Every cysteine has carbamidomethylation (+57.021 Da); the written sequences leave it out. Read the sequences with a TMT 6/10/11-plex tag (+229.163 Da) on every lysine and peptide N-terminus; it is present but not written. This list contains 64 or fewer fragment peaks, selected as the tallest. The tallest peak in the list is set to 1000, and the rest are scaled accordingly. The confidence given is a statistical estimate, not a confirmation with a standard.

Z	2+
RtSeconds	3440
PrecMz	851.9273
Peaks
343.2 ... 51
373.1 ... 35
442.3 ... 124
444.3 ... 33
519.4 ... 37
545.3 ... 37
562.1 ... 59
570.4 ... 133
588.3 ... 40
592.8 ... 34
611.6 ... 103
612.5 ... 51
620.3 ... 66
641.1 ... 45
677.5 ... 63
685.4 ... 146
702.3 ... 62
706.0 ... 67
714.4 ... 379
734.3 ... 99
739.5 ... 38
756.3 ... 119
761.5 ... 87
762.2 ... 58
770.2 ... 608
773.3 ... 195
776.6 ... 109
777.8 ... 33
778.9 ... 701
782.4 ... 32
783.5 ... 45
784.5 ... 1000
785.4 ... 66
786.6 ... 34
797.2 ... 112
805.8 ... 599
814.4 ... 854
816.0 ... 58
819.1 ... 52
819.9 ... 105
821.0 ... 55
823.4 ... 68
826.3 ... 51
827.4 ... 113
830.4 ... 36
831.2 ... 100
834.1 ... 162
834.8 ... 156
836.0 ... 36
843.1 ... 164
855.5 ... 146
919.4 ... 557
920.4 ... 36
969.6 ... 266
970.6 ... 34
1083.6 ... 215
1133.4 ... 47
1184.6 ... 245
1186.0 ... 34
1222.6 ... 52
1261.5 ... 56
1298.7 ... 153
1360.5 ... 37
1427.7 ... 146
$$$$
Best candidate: LVQDVANNTNEEAG
P(correct): 0.99
Other contenders: n/a
Error: +1.6 ppm; Matched intensity: 41%; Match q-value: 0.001; Taxon: Homo sapiens; Neutral mass: 1701.840 Da; Termini: one end was not made by the enzyme
Peak labels: 343.2 = b(1), 442.3 = b(2), 570.4 = b(3), 620.3 = y(6), 685.4 = b(4), 734.3 = y(7), 784.5 = b(5), 785.4 = b(5) isotope, 827.4 = a(6), 830.4 = y(8)-H2O, 843.1 = precursor-H2O^2+, 855.5 = b(6), 919.4 = y(9), 920.4 = y(9) isotope, 969.6 = b(7), 970.6 = b(7) isotope, 1083.6 = b(8), 1133.4 = y(11), 1184.6 = b(9), 1261.5 = y(12), 1298.7 = b(10), 1360.5 = y(13), 1427.7 = b(11)

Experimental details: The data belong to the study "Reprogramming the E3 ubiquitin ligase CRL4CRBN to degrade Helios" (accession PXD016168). In terms of species, the sample is from Homo sapiens. The sample: run type: fraction series; strain: Jurkat; material: cells; health: T-cell acute lymphoblastic leukemia cell line; time: 4 hours; tmt channels: vehicle (DMSO) x3, ALV1 1 µM, ALV2 1 µM; fraction: 3. Enzyme: trypsin. The fragmentation method was CID, and the measurements were made on Orbitrap Fusion Lumos. Fragment m/z values are accurate only to about 0.5.